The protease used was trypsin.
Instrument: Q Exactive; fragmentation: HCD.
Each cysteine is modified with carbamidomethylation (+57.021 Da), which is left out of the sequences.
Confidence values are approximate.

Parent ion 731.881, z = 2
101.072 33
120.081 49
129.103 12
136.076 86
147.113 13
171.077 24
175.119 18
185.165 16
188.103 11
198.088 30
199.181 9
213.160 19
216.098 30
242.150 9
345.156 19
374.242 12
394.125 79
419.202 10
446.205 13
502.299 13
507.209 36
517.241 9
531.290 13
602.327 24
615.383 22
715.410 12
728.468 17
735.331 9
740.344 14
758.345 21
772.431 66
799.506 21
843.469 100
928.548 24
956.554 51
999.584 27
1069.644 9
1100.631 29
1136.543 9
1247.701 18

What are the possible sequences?
DDYLIAGLAEINR [firm]

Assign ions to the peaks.
136.076: Y immonium, 175.119: y1, 242.150: int IAG, 394.125: b3, 507.209: b4, 531.290: y4, 602.327: y5, 715.410: y6, 772.431: y7, 843.469: y8, 956.554: y9, 1069.644: y10

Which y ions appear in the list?
y1, y4, y5, y6, y7, y8, y9 and y10.

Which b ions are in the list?
b3 and b4.

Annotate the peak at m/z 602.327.
The ion at m/z 602.327 is y5, corresponding to the last 5 residues (AEINR), charge 1+.